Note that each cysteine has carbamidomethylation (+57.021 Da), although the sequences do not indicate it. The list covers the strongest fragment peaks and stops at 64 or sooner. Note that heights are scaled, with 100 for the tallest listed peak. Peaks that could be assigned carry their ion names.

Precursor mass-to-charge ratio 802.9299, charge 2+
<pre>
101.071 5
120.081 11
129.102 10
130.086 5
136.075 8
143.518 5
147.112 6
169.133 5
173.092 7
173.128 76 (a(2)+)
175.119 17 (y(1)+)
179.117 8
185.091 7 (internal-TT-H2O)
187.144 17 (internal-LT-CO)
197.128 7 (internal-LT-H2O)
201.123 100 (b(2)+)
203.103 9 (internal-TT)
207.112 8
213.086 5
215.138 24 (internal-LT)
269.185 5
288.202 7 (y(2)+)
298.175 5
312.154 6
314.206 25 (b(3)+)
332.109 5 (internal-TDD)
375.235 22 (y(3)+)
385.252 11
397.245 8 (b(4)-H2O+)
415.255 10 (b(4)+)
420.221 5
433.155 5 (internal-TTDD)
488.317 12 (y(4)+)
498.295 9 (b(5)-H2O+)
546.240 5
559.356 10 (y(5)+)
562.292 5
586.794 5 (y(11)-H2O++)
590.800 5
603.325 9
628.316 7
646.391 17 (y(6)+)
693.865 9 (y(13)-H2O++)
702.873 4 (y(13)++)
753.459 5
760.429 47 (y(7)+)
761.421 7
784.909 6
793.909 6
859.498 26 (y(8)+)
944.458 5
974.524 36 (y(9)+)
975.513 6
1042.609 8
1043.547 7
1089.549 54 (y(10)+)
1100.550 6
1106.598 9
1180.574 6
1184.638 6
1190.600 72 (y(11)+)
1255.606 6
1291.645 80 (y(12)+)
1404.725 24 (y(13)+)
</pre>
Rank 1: SILTTDDVNSALSLR (almost certain)
Elemental formula: C67H117N19O26 | Monoisotopic mass: 1603.8417 Da | Error: +2.2 ppm | Intensity explained: 77% | Protein match: TATA box binding protein associated factor (TAF) histone-like fold domain-containing protein (AXG93_723s1000, A0A176VBH1) | Residues: 54-68 | Taxon: Marchantia polymorpha | Precursor neutral mass: 1603.845 Da | Order taken from the database: S1-I2

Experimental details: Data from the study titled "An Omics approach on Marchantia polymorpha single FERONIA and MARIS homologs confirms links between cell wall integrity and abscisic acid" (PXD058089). Species: Marchantia polymorpha. Conditions of this sample: run type: fraction series; material: thallus with rhizoids; pooled conditions: Tak-1, Tak-2, Mpfer-1, Mpmri-1; extract: strong cation exchange fractionation; fraction: SCX fraction 6. Digestion enzyme: trypsin. Setup: Q Exactive Plus, HCD.